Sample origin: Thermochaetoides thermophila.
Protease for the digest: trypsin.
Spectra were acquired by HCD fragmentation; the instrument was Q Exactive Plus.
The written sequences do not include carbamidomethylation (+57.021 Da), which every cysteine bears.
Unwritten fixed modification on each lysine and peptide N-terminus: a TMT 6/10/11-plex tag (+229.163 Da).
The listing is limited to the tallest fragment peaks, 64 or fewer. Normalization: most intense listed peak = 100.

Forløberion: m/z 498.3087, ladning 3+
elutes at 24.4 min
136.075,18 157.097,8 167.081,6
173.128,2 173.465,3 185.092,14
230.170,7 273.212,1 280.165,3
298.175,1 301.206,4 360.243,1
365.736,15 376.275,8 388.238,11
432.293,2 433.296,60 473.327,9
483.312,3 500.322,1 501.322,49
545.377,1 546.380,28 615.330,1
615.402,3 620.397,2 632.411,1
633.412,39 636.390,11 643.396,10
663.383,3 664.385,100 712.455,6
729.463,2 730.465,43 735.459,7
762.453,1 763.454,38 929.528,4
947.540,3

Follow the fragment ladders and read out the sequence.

In neutral form, the 3+ precursor at m/z 498.3087 has a mass of 1491.904 Da.

From a start of water plus a proton (19.018), the y ions read from the C-terminal end:
y1 376.275: +357.257 = K(+229.16)
y2 433.296: +57.021 = G
y3 546.380: +113.084 = L/I
y4 633.412: +87.032 = S
y5 730.465: +97.053 = P
Gap between the last y ion and the whole peptide (MH+): 762.45 = a gap, left open

We read the b series from the N-terminus, starting from a proton (1.007):
b1 301.206: +300.199 = A with the terminal +229.16
b2 388.238: +87.032 = S
b3 501.322: +113.084 = L/I
b4 664.385: +163.063 = Y
b5 763.454: +99.069 = V
b7 947.540: +184.086 = a gap consistent with P + S
The last b ion falls 527.36 short of MH+ minus water, which corresponds to a gap, left open

Match = ASIYVPSIGK, mass (calc.) = 1491.907 Da. The mass differences alone cannot distinguish L from I.

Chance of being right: 0.99
Annotated peaks: y1 (376.28) | y2 (433.30) | y3 (546.38) | y4 (633.41) | y5 (730.47) | y5^2+ (365.74) | b1 (301.21) | b2 (388.24) | b3 (501.32) | b4 (664.39) | b5 (763.45) | b7 (947.54) | y4-18 (615.40) | y5-18 (712.46) | b3-18 (483.31) | b7-18 (929.53) | a1 (273.21) | a2 (360.24) | a3 (473.33) | a4 (636.39) | a5 (735.46) | PS-28 internal (157.10) | PS-18 internal (167.08) | PS internal (185.09) | PSI-18 internal (280.17) | PSI internal (298.18) | Imm-Y (136.08) | intact tag (230.17)